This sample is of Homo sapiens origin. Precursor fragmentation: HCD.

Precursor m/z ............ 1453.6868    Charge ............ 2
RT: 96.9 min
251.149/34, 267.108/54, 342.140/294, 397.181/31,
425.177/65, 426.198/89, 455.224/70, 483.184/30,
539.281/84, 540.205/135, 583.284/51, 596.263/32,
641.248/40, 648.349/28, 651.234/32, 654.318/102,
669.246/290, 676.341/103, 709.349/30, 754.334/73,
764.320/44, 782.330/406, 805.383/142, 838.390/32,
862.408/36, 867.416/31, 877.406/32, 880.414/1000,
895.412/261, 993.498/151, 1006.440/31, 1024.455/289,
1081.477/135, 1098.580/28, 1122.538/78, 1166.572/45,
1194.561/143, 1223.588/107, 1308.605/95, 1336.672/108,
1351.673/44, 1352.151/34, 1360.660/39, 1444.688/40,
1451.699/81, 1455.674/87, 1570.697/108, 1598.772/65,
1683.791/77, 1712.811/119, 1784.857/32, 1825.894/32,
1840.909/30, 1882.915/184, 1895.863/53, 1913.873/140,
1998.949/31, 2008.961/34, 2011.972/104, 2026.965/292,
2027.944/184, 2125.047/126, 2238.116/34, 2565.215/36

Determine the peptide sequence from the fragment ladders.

The precursor is at m/z 1453.6868, its charge is 2+, and its neutral mass is 2905.359 Da.

y ladder from the C-terminus, baseline water + proton = 19.018:
y? 342.140: +323.122 = a mass that would fit H + W
y? 455.224: +113.084 = L/I
y? 583.284: +128.060 = Q
y? 654.318: +71.034 = A
y? 880.414: +226.096 = a mass that would fit E + P
y? 993.498: +113.084 = L/I
y? 1122.538: +129.040 = E
y? 1223.588: +101.050 = T
y? 1336.672: +113.084 = L/I
y? 1451.699: +115.027 = perhaps D
y? 1598.772: +147.073 = F
y? 1712.811: +114.039 = N
y? 1825.894: +113.083 = L/I
y? 1882.915: +57.021 = G
y? 2011.972: +129.057 = E
y? 2125.047: +113.075 = L/I
y? 2238.116: +113.069 = L/I
Whole peptide (MH+) minus the last y ion: 668.25 = an open gap

The b-ion series, read from the N-terminus, with a start of 1.007 (one proton):
b? 425.177: +424.170 = an open gap
b? 540.205: +115.028 = D
b? 669.246: +129.041 = E
b? 782.330: +113.084 = L/I
b? 895.412: +113.082 = L/I
b? 1024.455: +129.043 = E
b? 1081.477: +57.022 = G
b? 1194.561: +113.084 = L/I
b? 1308.605: +114.044 = N
b? 1455.674: +147.069 = F
b? 1570.697: +115.023 = perhaps D
b? 1683.791: +113.094 = L/I
b? 1913.873: +230.082 = a mass that would fit E + T
b? 2026.965: +113.092 = L/I

Reading, N- to C-terminus: (424.170 Da)DELLEGLNF(115.023 Da)LTEL(226.096 Da)AQL(323.122 Da) (unresolved stretches are given as masses). L stands for leucine or isoleucine, which have the same mass.

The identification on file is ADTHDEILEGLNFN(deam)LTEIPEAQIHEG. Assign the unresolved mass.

424.170: ADTH, 424.171 by calculation
115.023: N(deam), 115.027 by calculation
226.096: PE, 226.095 by calculation
323.122: HEG, 323.123 by calculation
Whole peptide: calculated 2905.362 Da, measured 2905.359.

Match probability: 99%
Assigned peaks:
880.414	y_8
782.330	b_7
342.140	y_3
2026.965	b_18
669.246	b_6
1024.455	b_9
895.412	b_8
1882.915	y_17
993.498	y_9
1194.561	b_11
1913.873	b_17
1081.477	b_10
540.205	b_5
2125.047	y_19
1712.811	y_15
1336.672	y_12
1570.697	b_14
1223.588	y_11
2011.972	y_18
676.341	internal-PEAQIH
654.318	y_6
1308.605	b_12
426.198	internal-PEAQ
1455.674	b_13
539.281	internal-PEAQI
1451.699	y_13
1122.538	y_10
1683.791	b_15
754.334	a_7
455.224	y_4
1598.772	y_14
425.177	b_4
267.108	internal-HE
1895.863	b_17-H2O
583.284	y_5
1166.572	a_11
764.320	b_7-H2O
641.248	a_6
1444.688	prec-H2O(2+)
1360.660	y_24(2+)
2565.215	b_23
862.408	y_8-H2O
2008.961	b_18-H2O
1352.151	y_24-NH3(2+)
251.149	internal-IH
2238.116	y_20
1825.894	y_16
651.234	b_6-H2O
877.406	b_8-H2O
867.416	a_8
397.181	a_4
1006.440	b_9-H2O
483.184	internal-THDE